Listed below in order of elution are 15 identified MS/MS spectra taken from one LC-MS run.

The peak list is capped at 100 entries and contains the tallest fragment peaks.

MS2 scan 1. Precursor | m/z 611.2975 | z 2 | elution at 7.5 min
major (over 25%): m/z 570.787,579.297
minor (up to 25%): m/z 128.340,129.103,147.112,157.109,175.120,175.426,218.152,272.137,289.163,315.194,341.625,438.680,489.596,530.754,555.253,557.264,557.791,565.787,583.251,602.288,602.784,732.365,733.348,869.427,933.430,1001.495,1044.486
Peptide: RWM(ox)AATAENR
Reliability: 0.90
Precursor error: +6.9 ppm
Intensity explained: 70%
Bonds covered: 4 of 9
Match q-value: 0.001
Residues the ladder does not order: R1-M3, A4-T6, A7-E8
Annotation: 157.109 -> y1-H2O; 175.120 -> y1; 272.137 -> y2-NH3; 289.163 -> y2; 315.194 -> a2; 579.297 -> precursor-CH4SO++; 602.288 -> precursor-H2O++; 602.784 -> precursor-NH3++; 732.365 -> y7; 733.348 -> b6; 869.427 -> b8-CH4SO; 933.430 -> b8

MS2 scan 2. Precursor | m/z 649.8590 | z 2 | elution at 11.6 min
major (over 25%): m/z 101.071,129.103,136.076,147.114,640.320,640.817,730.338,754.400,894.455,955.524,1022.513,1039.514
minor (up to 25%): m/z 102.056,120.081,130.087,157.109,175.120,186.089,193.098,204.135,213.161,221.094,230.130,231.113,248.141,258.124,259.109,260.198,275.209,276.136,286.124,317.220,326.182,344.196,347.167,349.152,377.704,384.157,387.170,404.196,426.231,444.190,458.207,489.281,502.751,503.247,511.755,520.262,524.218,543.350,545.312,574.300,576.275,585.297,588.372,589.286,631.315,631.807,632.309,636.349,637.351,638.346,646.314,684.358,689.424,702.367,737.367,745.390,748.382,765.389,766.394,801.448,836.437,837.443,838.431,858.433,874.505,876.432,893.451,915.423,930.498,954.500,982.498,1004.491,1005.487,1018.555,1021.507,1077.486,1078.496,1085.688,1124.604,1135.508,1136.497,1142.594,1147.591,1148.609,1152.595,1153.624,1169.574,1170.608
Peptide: KGGTPLVVAEGDR
Reliability: 0.90
Precursor error: +3.4 ppm
Intensity explained: 10%
Bonds covered: 6 of 12
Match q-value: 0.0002
Residues the ladder does not order: G2-T4, P5-L6, V8-E10, G11-D12
Annotation: 102.056 -> Imm-E; 157.109 -> y1-H2O; 175.120 -> y1; 326.182 -> b4-H2O; 344.196 -> b4; 347.167 -> y3; 458.207 -> y4-H2O; 646.314 -> y6; 745.390 -> y7; 955.524 -> y9; 1124.604 -> b12; 1152.595 -> y12-H2O; 1170.608 -> y12
Probable co-eluting peptide: QFQGAEFREGK (2+, m/z 648.82): 147.114 -> y1; 204.135 -> y2; 276.136 -> b2; 404.196 -> b3; 489.281 -> y4; 636.349 -> y5; 765.389 -> y6; 893.451 -> y8; 1021.507 -> y9

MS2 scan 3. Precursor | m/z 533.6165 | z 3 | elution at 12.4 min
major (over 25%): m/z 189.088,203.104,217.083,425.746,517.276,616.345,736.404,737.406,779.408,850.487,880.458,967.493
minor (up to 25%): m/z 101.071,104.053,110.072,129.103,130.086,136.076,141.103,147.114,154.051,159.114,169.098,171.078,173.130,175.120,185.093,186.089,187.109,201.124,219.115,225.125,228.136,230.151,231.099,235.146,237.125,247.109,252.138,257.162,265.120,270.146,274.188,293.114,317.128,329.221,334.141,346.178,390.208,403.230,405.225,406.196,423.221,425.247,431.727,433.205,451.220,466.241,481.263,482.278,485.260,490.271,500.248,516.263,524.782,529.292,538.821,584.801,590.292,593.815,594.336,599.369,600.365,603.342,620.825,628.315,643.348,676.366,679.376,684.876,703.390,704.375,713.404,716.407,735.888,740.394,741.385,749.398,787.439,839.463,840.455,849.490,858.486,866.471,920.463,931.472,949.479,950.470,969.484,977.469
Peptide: TEYELLHNPQARK
Reliability: 0.90
Precursor error: +4.0 ppm
Intensity explained: 16%
Bonds covered: 8 of 12
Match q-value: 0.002
Residues the ladder does not order: L6-H7, P9-R12
Annotation: 101.071 -> Imm-Q; 110.072 -> Imm-H; 129.103 -> y1-H2O; 130.086 -> y1-NH3; 136.076 -> Imm-Y; 147.114 -> y1; 203.104 -> a2; 231.099 -> b2; 482.278 -> y8++; 538.821 -> y9++; 594.336 -> y10-H2O++; 599.369 -> y5; 603.342 -> y10++; 676.366 -> y11-NH3++; 684.876 -> y11++; 713.404 -> y6; 740.394 -> y12-H2O++; 749.398 -> y12++
Probable co-eluting peptide: VSTYVNEVR (2+, m/z 533.78): 175.120 -> y1; 187.109 -> b2; 274.188 -> y2; 403.230 -> y3; 451.220 -> b4; 517.276 -> y4; 616.345 -> y5; 779.408 -> y6; 880.458 -> y7; 967.493 -> y8

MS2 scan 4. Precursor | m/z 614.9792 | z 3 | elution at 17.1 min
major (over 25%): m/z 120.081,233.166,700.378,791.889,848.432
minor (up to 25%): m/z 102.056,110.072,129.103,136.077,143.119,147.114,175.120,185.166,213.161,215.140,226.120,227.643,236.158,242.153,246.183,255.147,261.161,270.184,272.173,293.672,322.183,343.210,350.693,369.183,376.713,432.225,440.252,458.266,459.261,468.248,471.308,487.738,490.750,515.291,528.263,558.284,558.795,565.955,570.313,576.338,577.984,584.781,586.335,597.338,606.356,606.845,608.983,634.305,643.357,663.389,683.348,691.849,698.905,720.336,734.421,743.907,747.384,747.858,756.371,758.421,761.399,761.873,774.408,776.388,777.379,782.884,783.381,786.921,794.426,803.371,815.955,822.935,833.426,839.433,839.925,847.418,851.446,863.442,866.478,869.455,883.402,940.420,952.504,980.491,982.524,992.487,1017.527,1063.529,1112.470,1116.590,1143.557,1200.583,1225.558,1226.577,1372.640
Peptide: FLAERYAEYGGDKAPR
Reliability: 0.99
Precursor error: +5.3 ppm
Intensity explained: 73%
Bonds covered: 14 of 15
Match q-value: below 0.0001
Residues the ladder does not order: R5-Y6
Annotation: 102.056 -> Imm-E; 120.081 -> Imm-F; 136.077 -> Imm-Y; 175.120 -> y1; 227.643 -> y4-NH3++; 233.166 -> a2; 236.158 -> y4++; 255.147 -> y2-NH3; 261.161 -> b2; 272.173 -> y2; 293.672 -> y5++; 322.183 -> y6++; 343.210 -> y3; 350.693 -> y7++; 432.225 -> y8++; 471.308 -> y4; 487.738 -> y9-H2O++; 490.750 -> b8++; 528.263 -> y14+++; 565.955 -> y15+++; 586.335 -> y5; 608.983 -> precursor-H2O+++; 643.357 -> y6; 683.348 -> y7-NH3; 691.849 -> y12++; 700.378 -> y7; 747.858 -> y13-NH3++; 756.371 -> y13++; 777.379 -> b14-H2O++; 782.884 -> y14-H2O++; 783.381 -> y14-NH3++; 791.889 -> y14++; 839.433 -> y15-H2O++; 839.925 -> y15-NH3++; 848.432 -> y15++; 851.446 -> b7; 863.442 -> y8; 980.491 -> b8; 992.487 -> y9; 1063.529 -> y10; 1143.557 -> b9; 1200.583 -> b10; 1372.640 -> b12
Probable co-eluting peptide: IVGIAQTEAEAK (2+, m/z 615.34): 147.114 -> y1; 213.161 -> b2; 270.184 -> b3; 776.388 -> y7; 847.418 -> y8; 1017.527 -> y10; 1116.590 -> y11

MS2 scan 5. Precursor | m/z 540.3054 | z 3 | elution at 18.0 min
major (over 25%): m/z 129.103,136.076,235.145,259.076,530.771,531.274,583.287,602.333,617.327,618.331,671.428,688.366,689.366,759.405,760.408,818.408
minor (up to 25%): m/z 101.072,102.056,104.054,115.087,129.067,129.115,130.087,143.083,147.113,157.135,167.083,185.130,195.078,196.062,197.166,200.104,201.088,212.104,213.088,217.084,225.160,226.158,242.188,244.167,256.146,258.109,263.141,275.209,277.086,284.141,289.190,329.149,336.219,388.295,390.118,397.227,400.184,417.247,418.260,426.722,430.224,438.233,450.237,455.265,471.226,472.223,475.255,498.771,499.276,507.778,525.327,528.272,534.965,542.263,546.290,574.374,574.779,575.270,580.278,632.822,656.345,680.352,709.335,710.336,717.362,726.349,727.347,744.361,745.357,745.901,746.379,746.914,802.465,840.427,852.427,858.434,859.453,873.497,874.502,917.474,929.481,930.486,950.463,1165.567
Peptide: KILVPTDASEFSRR
Reliability: 0.90
Precursor error: +6.5 ppm
Intensity explained: 18%
Bonds covered: 6 of 13
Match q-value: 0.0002
Residues the ladder does not order: P5-D7, A8-F11, S12-R14
Annotation: 102.056 -> Imm-E; 129.115 -> Imm-R; 225.160 -> b2-NH3; 242.188 -> b2; 418.260 -> y3; 426.722 -> y7++; 574.779 -> y10-NH3++; 583.287 -> y10++; 632.822 -> y11++; 680.352 -> y12-H2O++; 689.366 -> y12++; 745.901 -> y13++; 852.427 -> y7; 1165.567 -> y10
Probable co-eluting peptide: EKAQESALAAAEQAAK (3+, m/z 539.28): 147.113 -> y1; 289.190 -> y3; 417.247 -> y4; 546.290 -> y5; 617.327 -> y6; 688.366 -> y7; 744.361 -> b7; 759.405 -> y8

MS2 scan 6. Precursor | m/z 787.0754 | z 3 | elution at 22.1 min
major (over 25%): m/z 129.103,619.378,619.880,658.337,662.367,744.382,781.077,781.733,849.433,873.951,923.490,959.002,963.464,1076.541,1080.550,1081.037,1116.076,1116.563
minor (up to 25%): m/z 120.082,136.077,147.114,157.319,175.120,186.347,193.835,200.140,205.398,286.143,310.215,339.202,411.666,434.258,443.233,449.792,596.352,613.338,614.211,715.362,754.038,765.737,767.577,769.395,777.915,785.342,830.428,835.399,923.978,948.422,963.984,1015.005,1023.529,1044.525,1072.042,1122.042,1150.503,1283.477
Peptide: KANEAVSGLSSRDPLGDIDRMK
Reliability: 0.99
Precursor error: +3.5 ppm
Intensity explained: 49%
Bonds covered: 12 of 21
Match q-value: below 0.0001
Residues the ladder does not order: G8-S11, R12-D13, P14-D17, I18-D19, R20-M21
Annotation: 129.103 -> y1-H2O; 147.114 -> y1; 200.140 -> b2; 286.143 -> int. LGD; 434.258 -> y3; 443.233 -> b4; 613.338 -> b6; 658.337 -> b13++; 662.367 -> y5; 744.382 -> y21+++; 781.077 -> precursor-H2O+++; 830.428 -> y15++; 849.433 -> b17++; 873.951 -> y16++; 923.490 -> y17++; 959.002 -> y18++; 1015.005 -> y19-NH3++; 1023.529 -> y19++; 1044.525 -> b11; 1072.042 -> y20-NH3++; 1080.550 -> y20++; 1116.076 -> y21++

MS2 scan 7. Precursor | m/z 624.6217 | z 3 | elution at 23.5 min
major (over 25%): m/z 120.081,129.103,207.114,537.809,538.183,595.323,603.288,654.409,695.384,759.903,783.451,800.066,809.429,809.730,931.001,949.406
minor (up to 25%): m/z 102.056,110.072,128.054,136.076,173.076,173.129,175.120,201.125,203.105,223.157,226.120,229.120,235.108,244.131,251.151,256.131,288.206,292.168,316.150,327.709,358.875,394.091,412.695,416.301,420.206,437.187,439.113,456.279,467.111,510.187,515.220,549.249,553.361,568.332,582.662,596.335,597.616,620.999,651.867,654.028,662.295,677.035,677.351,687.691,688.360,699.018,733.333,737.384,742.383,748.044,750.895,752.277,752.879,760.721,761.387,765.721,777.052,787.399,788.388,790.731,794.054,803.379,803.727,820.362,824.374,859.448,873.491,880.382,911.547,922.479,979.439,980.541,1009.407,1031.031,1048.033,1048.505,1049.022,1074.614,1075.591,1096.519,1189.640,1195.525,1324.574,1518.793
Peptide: RQDDFASEVM(ox)KEMNR
Reliability: 0.90
Precursor error: +7.0 ppm
Intensity explained: 17%
Bonds covered: 10 of 14
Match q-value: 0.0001
Residues the ladder does not order: R1-D4, M13-N14
Annotation: 102.056 -> Imm-E; 120.081 -> Imm-F; 175.120 -> y1; 412.695 -> y6++; 420.206 -> y3; 515.220 -> b4; 549.249 -> y4; 603.288 -> precursor-CH4SO+++; 662.295 -> b5; 677.351 -> y5; 733.333 -> b6; 820.362 -> b7; 824.374 -> y6; 859.448 -> y7-CH4SO; 949.406 -> b8; 1195.525 -> b10

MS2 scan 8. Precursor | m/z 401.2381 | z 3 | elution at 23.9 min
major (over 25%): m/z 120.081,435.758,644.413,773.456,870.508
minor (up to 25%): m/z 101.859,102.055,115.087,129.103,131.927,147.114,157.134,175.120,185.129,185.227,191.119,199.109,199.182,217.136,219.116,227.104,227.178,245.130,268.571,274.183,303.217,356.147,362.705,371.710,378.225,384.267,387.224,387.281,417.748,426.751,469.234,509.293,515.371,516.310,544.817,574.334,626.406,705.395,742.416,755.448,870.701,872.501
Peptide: LAFPEELVRK
Reliability: 0.99
Precursor error: +4.8 ppm
Intensity explained: 84%
Bonds covered: 8 of 9
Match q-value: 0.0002
Residues the ladder does not order: L7-V8
Annotation: 102.055 -> Imm-E; 120.081 -> Imm-F; 129.103 -> y1-H2O; 147.114 -> y1; 157.134 -> a2; 185.129 -> b2; 191.119 -> int. AF-CO; 199.109 -> int. PE-CO; 217.136 -> int. FP-CO; 219.116 -> int. AF; 227.104 -> int. PE; 245.130 -> int. FP; 303.217 -> y2; 356.147 -> int. PEE; 378.225 -> y6-H2O++; 426.751 -> y7-H2O++; 435.758 -> y7++; 469.234 -> int. PEEL; 509.293 -> y8++; 515.371 -> y4; 544.817 -> y9++; 626.406 -> y5-H2O; 644.413 -> y5; 755.448 -> y6-H2O; 773.456 -> y6; 870.508 -> y7

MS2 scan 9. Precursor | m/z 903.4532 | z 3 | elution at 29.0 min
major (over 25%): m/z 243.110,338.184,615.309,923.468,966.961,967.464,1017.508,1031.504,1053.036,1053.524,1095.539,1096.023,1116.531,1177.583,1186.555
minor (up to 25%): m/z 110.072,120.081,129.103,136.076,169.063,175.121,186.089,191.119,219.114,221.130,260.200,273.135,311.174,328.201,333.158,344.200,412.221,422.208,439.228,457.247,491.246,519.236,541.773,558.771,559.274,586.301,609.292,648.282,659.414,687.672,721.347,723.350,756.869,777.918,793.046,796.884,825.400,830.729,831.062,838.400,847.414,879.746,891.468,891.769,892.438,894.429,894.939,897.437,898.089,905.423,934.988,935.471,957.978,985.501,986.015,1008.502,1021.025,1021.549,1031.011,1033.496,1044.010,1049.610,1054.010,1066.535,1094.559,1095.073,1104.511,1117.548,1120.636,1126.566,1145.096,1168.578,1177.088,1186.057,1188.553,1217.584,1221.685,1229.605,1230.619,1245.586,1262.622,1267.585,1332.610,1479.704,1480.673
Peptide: GQGLTFATSPM(ox)GADHTAGYAVTANILK
Reliability: 0.99
Precursor error: +3.8 ppm
Intensity explained: 37%
Bonds covered: 12 of 26
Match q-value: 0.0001
Residues the ladder does not order: G1-Q2, T8-S9, P10-H15, G18-V21, T22-I25, L26-K27
Annotation: 110.072 -> Imm-H; 120.081 -> Imm-F; 129.103 -> y1-H2O; 136.076 -> Imm-Y; 169.063 -> b2-NH3; 186.089 -> b2; 243.110 -> b3; 260.200 -> y2; 338.184 -> b4-H2O; 439.228 -> b5-H2O; 457.247 -> b5; 586.301 -> b6-H2O; 659.414 -> y6; 891.468 -> y18-CH4SO++; 897.437 -> precursor-H2O+++; 923.468 -> y18++; 957.978 -> y19-H2O++; 1008.502 -> y20-H2O++; 1017.508 -> y20++; 1021.025 -> y21-CH4SO++; 1044.010 -> y21-H2O++; 1049.610 -> y10; 1053.036 -> y21++; 1094.559 -> y22-CH4SO++; 1117.548 -> y22-H2O++; 1120.636 -> y11; 1126.566 -> y22++; 1168.578 -> y23-NH3++; 1177.088 -> y23++; 1177.583 -> y23++ iso1; 1217.584 -> b13-H2O; 1221.685 -> y12; 1332.610 -> b14-H2O
Probable co-eluting peptide: AFNWEKEQYAPDFPVGYGRDYR (3+, m/z 903.43): 175.121 -> y1; 219.114 -> b2; 333.158 -> b3; 519.236 -> b4; 648.282 -> b5; 905.423 -> b7; 1267.585 -> b10

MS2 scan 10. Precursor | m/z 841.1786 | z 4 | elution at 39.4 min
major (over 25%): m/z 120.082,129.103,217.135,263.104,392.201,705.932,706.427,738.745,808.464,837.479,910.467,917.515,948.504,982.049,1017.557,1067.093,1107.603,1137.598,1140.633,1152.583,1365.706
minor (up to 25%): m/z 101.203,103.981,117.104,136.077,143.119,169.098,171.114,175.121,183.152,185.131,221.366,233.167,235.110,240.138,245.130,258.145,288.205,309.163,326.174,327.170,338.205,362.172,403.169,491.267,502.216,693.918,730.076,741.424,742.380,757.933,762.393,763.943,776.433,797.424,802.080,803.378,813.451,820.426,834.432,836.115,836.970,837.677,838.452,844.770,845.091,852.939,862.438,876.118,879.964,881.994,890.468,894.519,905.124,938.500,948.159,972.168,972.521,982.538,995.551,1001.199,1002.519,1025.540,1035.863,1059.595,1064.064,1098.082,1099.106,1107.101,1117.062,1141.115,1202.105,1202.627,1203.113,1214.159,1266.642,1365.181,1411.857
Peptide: FDVSALPTQVAGEVKDFQPENWLDRKESR
Reliability: 0.90
Precursor error: +3.4 ppm
Intensity explained: 20%
Bonds covered: 10 of 28
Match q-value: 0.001
Residues the ladder does not order: F1-D2, S4-A5, P7-Q9, G12-D16, F17-D24, R25-S28
Annotation: 120.082 -> Imm-F; 175.121 -> y1; 235.110 -> a2; 245.130 -> y2-NH3; 263.104 -> b2; 338.205 -> y5++; 362.172 -> b3; 820.426 -> b16-H2O++; 852.939 -> y13++; 910.467 -> y23+++; 948.159 -> y24+++; 1117.062 -> y18++; 1152.583 -> y19++; 1202.105 -> y20++; 1365.181 -> y23++

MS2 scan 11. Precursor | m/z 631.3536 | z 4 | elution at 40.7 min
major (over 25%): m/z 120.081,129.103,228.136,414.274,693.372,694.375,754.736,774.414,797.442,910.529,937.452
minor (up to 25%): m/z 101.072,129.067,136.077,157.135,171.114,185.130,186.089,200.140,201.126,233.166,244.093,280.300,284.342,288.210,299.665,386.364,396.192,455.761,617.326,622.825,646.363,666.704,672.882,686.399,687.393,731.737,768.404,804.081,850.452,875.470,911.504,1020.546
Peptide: GAVANLVEKVFQENIIM(ox)VHPAVK
Reliability: 0.90
Precursor error: +5.0 ppm
Intensity explained: 45%
Bonds covered: 6 of 22
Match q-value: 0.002
Residues the ladder does not order: G1-A2, A4-E13, N14-I15, M17-H19, P20-K23
Annotation: 101.072 -> a2; 120.081 -> Imm-F; 129.067 -> b2; 129.103 -> y1-H2O; 200.140 -> a3; 228.136 -> b3; 396.192 -> b5-NH3; 414.274 -> y4; 455.761 -> y8++; 693.372 -> b13++; 797.442 -> y7; 910.529 -> y8

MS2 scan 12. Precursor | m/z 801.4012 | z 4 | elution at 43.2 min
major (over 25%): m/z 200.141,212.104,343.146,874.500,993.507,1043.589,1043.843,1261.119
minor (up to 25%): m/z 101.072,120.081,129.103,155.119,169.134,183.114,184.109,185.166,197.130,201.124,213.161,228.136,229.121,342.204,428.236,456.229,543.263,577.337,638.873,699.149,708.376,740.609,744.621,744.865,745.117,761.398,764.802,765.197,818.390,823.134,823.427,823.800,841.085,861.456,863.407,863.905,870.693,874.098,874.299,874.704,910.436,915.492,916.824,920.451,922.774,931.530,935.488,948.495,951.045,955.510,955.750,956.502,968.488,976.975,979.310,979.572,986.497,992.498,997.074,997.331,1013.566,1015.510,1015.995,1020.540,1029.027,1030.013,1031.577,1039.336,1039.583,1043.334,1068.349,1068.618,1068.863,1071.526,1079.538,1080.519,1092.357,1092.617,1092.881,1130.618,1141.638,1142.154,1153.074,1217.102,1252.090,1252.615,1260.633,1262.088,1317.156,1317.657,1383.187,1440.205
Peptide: NIPNMLSQFTSTFAREDINISDMTNKSK
Reliability: 0.90
Precursor error: +10.1 ppm
Intensity explained: 31%
Bonds covered: 11 of 27
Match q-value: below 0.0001
Residues the ladder does not order: N1-I2, P3-M5, S11-D17, I18-I20, S21-D22, T24-K28
Annotation: 101.072 -> Imm-Q; 120.081 -> Imm-F; 129.103 -> y1-H2O; 200.141 -> a2; 228.136 -> b2; 343.146 -> int. PNM; 456.229 -> int. IPNM; 543.263 -> int. PNMLS; 577.337 -> y5; 708.376 -> y6; 744.621 -> y26++++; 910.436 -> y8; 976.975 -> b17++; 992.498 -> y26+++; 1029.027 -> y18++; 1079.538 -> y19++; 1153.074 -> y20++; 1217.102 -> y21++; 1252.090 -> y22-NH3++; 1260.633 -> y22++; 1317.156 -> y23++; 1317.657 -> y23++ iso1

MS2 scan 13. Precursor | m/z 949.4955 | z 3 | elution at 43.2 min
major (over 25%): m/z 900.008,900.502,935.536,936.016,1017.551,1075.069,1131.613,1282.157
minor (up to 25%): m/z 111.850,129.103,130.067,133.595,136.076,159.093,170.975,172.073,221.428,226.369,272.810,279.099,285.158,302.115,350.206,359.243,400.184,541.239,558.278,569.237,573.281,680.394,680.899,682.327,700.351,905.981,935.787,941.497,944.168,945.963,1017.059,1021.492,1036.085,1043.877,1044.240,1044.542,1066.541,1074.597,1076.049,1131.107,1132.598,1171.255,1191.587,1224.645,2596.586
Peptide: NGIDWLDYAPLNDTYGIVVRPDIAR
Reliability: 0.90
Precursor error: +8.7 ppm
Intensity explained: 25%
Bonds covered: 8 of 24
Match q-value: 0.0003
Residues the ladder does not order: N1-G2, L6-D7, Y8-A9, P10-D13, T14-D22, I23-R25
Annotation: 136.076 -> Imm-Y; 159.093 -> Imm-W; 172.073 -> b2; 285.158 -> b3; 359.243 -> y3; 400.184 -> b4; 569.237 -> b5-NH3; 680.394 -> y12++; 680.899 -> y12++ iso1; 682.327 -> b6-NH3; 900.008 -> y16++; 1017.059 -> y18++; 1131.107 -> y20++

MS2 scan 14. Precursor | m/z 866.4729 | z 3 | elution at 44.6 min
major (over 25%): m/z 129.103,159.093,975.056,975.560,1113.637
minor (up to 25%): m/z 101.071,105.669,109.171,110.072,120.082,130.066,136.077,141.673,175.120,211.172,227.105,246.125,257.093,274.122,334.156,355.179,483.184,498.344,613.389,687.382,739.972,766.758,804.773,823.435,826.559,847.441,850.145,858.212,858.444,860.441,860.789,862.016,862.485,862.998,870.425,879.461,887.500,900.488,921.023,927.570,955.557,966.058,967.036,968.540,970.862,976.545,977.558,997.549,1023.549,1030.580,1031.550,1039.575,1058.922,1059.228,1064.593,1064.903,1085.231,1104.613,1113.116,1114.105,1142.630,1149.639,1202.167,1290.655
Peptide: VSWFEPEEDGSILGQLIRPLRR
Reliability: 0.90
Precursor error: +8.0 ppm
Intensity explained: 35%
Bonds covered: 6 of 21
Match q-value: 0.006
Residues the ladder does not order: V1-W3, P6-E7, E8-D9, G10-R21
Annotation: 101.071 -> Imm-Q; 120.082 -> Imm-F; 159.093 -> Imm-W; 175.120 -> y1; 355.179 -> b3-H2O; 739.972 -> y13++; 860.789 -> precursor-NH3+++; 862.016 -> y15++; 966.058 -> y17-H2O++; 975.056 -> y17++; 975.560 -> y17++ iso1; 1030.580 -> y18-H2O++; 1039.575 -> y18++; 1104.613 -> y19-NH3++; 1113.116 -> y19++

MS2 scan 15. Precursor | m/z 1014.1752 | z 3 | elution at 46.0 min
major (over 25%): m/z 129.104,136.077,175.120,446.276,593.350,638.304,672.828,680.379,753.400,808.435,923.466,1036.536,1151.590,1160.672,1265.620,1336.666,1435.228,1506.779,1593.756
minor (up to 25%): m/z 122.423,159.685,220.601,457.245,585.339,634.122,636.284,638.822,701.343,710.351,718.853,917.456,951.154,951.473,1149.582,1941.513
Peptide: ATPPVYKPDDSYLSGLANDLDQSFSALR
Reliability: 0.90
Precursor error: +7.0 ppm
Intensity explained: 56%
Bonds covered: 11 of 27
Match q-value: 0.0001
Residues the ladder does not order: A1-S14, G15-L16, S25-L27
Annotation: 136.077 -> Imm-Y; 175.120 -> y1; 446.276 -> y4; 457.245 -> int. PPVY; 593.350 -> y5; 680.379 -> y6; 808.435 -> y7; 923.466 -> y8; 1036.536 -> y9; 1151.590 -> y10; 1265.620 -> y11; 1336.666 -> y12; 1506.779 -> y14

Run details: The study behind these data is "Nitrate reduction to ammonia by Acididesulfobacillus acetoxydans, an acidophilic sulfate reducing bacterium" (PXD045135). Organism of origin: Acididesulfobacillus acetoxydans. For digestion, trypsin was used. For these measurements the instrument was Orbitrap Exploris 480 and fragmentation was done by HCD.